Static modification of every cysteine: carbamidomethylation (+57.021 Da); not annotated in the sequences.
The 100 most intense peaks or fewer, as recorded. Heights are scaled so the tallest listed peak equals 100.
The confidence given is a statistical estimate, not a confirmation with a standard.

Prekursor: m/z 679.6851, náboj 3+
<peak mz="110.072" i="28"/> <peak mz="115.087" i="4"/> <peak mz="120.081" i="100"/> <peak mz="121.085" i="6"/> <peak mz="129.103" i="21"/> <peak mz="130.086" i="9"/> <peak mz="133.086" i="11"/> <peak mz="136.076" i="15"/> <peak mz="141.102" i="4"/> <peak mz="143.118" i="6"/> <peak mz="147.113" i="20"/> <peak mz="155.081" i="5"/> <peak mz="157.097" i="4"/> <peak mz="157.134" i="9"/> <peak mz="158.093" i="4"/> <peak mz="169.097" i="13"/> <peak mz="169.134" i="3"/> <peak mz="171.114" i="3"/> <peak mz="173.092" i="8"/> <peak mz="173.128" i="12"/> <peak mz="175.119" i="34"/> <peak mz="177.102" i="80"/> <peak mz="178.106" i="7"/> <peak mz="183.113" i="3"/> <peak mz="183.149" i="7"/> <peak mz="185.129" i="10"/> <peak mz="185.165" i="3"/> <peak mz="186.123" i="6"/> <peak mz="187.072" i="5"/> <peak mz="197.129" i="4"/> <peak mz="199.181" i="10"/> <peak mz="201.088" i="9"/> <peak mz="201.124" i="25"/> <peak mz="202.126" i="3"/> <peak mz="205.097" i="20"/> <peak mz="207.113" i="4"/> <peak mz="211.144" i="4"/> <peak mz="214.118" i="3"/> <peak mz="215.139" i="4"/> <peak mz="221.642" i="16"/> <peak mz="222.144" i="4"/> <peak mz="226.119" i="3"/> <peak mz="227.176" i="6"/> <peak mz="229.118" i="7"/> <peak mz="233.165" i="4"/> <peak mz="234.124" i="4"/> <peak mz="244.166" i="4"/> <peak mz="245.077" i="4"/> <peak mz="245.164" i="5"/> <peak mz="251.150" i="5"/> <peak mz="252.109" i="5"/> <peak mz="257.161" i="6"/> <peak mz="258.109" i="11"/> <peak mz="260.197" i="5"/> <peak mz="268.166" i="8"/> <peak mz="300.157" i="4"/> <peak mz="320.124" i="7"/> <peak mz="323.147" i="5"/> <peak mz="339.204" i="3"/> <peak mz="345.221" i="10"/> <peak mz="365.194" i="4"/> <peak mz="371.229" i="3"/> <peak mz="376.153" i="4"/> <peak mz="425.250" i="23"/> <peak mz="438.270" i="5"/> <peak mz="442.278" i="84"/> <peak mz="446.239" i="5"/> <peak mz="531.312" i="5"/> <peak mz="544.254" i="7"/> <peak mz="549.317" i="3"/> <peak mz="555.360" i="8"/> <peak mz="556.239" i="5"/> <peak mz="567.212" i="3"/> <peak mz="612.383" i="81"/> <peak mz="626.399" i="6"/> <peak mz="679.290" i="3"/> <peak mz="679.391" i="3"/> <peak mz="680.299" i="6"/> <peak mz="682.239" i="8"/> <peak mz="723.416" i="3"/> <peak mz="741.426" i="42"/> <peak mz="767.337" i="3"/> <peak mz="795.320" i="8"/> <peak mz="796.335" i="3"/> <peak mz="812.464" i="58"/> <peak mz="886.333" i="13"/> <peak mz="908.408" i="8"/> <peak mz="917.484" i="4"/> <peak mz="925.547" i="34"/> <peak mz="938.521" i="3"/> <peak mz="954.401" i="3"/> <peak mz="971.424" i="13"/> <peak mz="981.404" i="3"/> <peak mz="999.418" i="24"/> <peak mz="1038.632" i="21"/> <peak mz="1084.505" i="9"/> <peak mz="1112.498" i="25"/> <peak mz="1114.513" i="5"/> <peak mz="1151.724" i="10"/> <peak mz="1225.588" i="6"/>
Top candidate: GFDDEANHLLLAEGLPAVR
Match confidence: 99%
Modified residues: none; Elemental formula: C90H141N25O29; Monoisotopic mass: 2036.0327 Da; Error: +0.4 ppm; Backbone bonds with an ion: 12 of 18; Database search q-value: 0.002; Neutral mass: 2036.033 Da; Peptide ends: one end was not made by the enzyme; Residues whose order the peaks leave open: G1-F2, D4-H8, A17-V18
Assignments: 110.072 -> imm. H, 120.081 -> imm. F, 121.085 -> imm. F 13C, 141.102 -> int. PA-CO, 143.118 -> int. GL-CO, 157.134 -> int. LA-CO, 158.093 -> y1-NH3, 169.097 -> int. PA, 171.114 -> int. GL, 173.092 -> int. EA-CO, 175.119 -> y1, 177.102 -> a2, 178.106 -> a2 13C, 183.149 -> int. LP-CO, 185.129 -> int. LA, 187.072 -> int. EG, 199.181 -> int. LL-CO, 201.088 -> int. EA, 205.097 -> b2, 211.144 -> int. LP, 221.642 -> y4(2+), 222.144 -> y4(2+) 13C, 227.176 -> int. LL, 245.077 -> int. DE, 251.150 -> int. HL, 252.109 -> int. NH, 257.161 -> y2-NH3, 258.109 -> int. AEG, 268.166 -> int. GLP, 300.157 -> int. EGL, 320.124 -> b3, 323.147 -> int. ANH, 339.204 -> int. GLPA, 345.221 -> y3, 365.194 -> int. NHL, 425.250 -> y4-NH3, 442.278 -> y4, 555.360 -> y5, 612.383 -> y6, 723.416 -> y7-H2O, 741.426 -> y7, 812.464 -> y8, 886.333 -> b8, 925.547 -> y9, 971.424 -> a9, 981.404 -> b9-H2O, 999.418 -> b9, 1038.632 -> y10, 1084.505 -> a10, 1112.498 -> b10, 1151.724 -> y11, 1225.588 -> b11

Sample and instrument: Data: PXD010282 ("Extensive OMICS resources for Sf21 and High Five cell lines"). Species listed for the study: Spodoptera frugiperda and Trichoplusia ni. Sample details: strain: Sf21; material: cells; extract: tryptic peptides, high pH reversed-phase prefractionated; method: MaxQuant Andromeda peak list, HCD FTMS. The peptides result from digestion with trypsin. Fragments with a clear isotope pattern were recalculated as singly charged ions.